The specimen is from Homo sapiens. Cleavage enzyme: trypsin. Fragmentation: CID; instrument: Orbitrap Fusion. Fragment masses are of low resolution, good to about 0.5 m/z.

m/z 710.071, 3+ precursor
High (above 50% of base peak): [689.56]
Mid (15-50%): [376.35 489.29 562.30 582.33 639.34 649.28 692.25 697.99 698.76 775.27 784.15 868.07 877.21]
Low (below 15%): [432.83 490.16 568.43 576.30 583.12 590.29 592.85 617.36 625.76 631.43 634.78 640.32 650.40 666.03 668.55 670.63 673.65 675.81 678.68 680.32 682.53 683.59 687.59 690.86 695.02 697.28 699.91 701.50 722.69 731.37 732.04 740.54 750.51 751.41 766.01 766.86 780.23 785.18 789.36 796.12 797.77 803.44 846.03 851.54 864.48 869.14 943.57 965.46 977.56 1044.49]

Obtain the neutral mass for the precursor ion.
2127.191 Da, obtained as 3 × (m/z − 1.00728).

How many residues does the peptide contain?
Length: 14 residues.

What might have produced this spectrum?
[+229.1629]-EHAAIILWNTTSWK[+229.1629]
Confidence: 99%
Alternatives: none close

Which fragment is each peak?
376.35 y(1)+; 562.30 y(2)+; 750.51 y(4)+; 851.54 y(5)+; 576.30 y(7)++; 689.56 y(9)++; 864.48 b(6)+; 432.83 b(6)++; 977.56 b(7)+; 489.29 b(7)++; 582.33 b(8)++; 639.34 b(9)++; 740.54 b(11)++; 784.15 b(12)++; 877.21 b(13)++; 631.43 y(3)-H2O+; 868.07 b(13)-H2O++

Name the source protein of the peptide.
Elongator complex protein 2 (ELP2, Q6IA86), residues 592 to 605.

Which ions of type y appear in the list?
y1, y2, y4, y5, y7 and y9.

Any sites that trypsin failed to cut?
Zero missed sites.